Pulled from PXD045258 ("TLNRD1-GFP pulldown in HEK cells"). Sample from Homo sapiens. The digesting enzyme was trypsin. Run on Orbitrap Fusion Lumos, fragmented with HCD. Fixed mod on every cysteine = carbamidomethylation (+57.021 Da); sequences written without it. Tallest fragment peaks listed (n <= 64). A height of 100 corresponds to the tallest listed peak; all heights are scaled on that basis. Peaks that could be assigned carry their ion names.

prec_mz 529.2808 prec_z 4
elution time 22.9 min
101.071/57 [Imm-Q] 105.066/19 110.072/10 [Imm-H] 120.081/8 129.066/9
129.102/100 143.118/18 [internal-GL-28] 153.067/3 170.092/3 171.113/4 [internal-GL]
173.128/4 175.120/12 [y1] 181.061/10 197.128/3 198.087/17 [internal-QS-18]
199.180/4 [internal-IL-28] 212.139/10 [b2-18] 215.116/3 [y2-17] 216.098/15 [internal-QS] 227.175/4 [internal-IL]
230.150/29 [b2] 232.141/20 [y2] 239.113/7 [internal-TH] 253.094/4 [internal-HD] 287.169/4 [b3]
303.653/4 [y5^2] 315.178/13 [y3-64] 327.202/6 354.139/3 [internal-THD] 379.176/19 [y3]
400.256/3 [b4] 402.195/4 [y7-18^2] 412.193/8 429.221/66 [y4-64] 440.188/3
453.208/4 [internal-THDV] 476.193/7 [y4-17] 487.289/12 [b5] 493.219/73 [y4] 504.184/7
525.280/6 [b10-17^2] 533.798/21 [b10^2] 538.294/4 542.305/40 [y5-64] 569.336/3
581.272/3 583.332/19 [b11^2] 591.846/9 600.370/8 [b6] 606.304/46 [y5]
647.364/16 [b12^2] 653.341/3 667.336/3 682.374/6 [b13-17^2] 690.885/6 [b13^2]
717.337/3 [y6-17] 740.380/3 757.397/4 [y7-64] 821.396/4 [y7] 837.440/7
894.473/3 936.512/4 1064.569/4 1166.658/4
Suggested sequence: TKGLSILTHDVQSQLNM[Oxidation]GR
ID confidence: 0.98
Formula: C88H152N28O30S
Calculated monoisotopic mass: 2113.0950 Da
Intensity explained: 72%
Bonds covered: 14 of 18
From protein: Talin rod domain-containing protein 1 (TLNRD1, Q9H1K6)
Residues: 86-104
Order not shown by the fragments: T1-K2, L7-D10